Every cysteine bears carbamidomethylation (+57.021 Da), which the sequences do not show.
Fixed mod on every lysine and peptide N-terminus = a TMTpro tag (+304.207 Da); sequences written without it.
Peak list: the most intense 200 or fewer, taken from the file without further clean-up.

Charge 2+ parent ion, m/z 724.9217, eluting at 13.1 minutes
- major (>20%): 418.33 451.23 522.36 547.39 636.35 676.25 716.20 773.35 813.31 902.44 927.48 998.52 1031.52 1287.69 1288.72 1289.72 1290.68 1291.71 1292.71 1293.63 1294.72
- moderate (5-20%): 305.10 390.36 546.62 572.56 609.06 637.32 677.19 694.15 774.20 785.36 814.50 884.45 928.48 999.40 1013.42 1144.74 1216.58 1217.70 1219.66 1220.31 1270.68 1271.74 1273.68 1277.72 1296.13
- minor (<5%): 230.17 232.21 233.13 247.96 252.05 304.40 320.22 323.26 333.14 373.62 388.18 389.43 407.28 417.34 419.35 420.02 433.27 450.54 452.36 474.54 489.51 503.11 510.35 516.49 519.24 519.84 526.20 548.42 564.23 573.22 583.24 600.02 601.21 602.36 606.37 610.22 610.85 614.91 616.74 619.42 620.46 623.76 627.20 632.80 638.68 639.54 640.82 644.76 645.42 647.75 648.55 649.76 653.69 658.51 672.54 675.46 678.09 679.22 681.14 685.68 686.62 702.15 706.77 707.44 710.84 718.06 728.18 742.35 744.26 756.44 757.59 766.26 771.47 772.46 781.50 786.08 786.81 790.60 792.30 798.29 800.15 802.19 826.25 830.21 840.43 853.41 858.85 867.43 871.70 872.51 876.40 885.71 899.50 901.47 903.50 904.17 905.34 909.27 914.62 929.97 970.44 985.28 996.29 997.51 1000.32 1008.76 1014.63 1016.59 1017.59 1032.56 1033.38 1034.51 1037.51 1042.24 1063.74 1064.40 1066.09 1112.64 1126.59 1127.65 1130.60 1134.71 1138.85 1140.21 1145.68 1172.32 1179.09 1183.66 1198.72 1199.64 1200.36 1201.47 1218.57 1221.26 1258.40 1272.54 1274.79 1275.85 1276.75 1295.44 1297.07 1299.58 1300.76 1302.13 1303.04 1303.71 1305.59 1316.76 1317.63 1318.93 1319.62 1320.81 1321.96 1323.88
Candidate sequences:
- IEEHNAK: almost certain, 99%
Modified residues: only the fixed ones; Formula: C51[13C]14H107N13[15N]4O19; Calculated monoisotopic mass: 1447.8280 Da; Precursor mass error: +0.6 ppm; Share of listed intensity explained: 41%; Bonds covered: 6 of 6; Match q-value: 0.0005; Source protein: Ketohexokinase (Khk, P97328); Location: 153-159; Protein's organism: Mus musculus; Observed mass: 1447.829 Da
Assignments:
mz,ion
390.36,a1
418.33,b1
419.35,b1 iso1
451.23,y1
452.36,y1 iso1
519.24,a2
522.36,y2
547.39,b2
548.42,b2 iso1
619.42,y3-NH3
620.46,y3-NH3 iso1
636.35,y3
637.32,y3 iso1
676.25,b3
677.19,b3 iso1
716.20,parent-H2O^2+
773.35,y4
774.20,y4 iso1
813.31,b4
814.50,b4 iso1
884.45,y5-H2O
899.50,a5
902.44,y5
903.50,y5 iso1
927.48,b5
928.48,b5 iso1
998.52,b6
999.40,b6 iso1
1013.42,y6-H2O
1031.52,y6
1032.56,y6 iso1

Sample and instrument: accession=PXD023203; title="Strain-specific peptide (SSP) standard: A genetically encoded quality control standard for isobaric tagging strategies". The sample was prepared from Mus musculus. Recorded for this sample: material: liver; mixed channels: liver from 8 mouse strains (129S1/SvImJ, A/J, C57BL/6J, CAST/EiJ, NOD/ShiLtJ, NZO/HlLtJ, PWK/PhJ, WSB/EiJ). Enzyme: trypsin. How were the spectra acquired? On Orbitrap Eclipse, using CID. Fragment masses are of low resolution, good to about 0.5 m/z.